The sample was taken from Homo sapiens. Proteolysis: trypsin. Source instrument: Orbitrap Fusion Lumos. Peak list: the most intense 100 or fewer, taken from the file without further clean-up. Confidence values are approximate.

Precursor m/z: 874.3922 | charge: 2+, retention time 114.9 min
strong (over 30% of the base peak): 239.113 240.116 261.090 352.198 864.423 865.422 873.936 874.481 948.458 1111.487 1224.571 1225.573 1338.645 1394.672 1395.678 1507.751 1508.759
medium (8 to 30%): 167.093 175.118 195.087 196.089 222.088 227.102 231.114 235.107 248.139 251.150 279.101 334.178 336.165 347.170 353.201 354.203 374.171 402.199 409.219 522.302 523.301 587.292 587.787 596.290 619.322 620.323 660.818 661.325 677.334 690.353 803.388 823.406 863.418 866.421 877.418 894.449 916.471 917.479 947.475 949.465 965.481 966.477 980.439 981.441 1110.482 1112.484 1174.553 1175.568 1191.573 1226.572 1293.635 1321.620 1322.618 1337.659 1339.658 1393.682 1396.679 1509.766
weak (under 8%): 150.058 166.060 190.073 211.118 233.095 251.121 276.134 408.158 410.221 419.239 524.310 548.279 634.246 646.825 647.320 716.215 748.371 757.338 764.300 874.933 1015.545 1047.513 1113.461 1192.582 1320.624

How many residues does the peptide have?
Residue count: 15.

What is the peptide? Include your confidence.
QFAPIHAEAPEFMEM [high, 99%]

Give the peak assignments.
y2-H2O at 261.090, b9-NH3 at 948.458, b12 at 1338.645, b11-NH3 at 1174.553, b8-NH3 at 877.418, b9 at 965.481, b12-NH3 at 1321.620, b11-H2O²⁺ at 587.292, b12 M+1 at 1339.658, PEF internal at 374.171, PIHAEA internal at 619.322, b9-H2O at 947.475, b11 at 1191.573, a2 at 248.139, b9-NH3 M+1 at 949.465, b12-NH3 M+1 at 1322.618, y2 at 279.101, b3 at 347.170, PIHAEA internal M+1 at 620.323, b6-NH3 at 677.334, b12-H2O²⁺ M+1 at 661.325, b8 at 894.449, b9 M+1 at 966.477, b11²⁺ at 596.290, b12-H2O²⁺ at 660.818, b12-H2O at 1320.624, b11 M+1 at 1192.582, PIHAE internal at 548.279, b2 at 276.134, b7-NH3 at 748.371, EFM internal at 408.158, y1 at 150.058, APIH internal at 419.239

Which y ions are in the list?
y1 and y2.

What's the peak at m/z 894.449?
m/z 894.449 corresponds to b8, i.e. the first 8 residues (QFAPIHAE), charge 1+.

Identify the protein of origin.
ATP synthase F(1) complex subunit beta, mitochondrial (ATP5F1B, P06576), residues 162 to 176.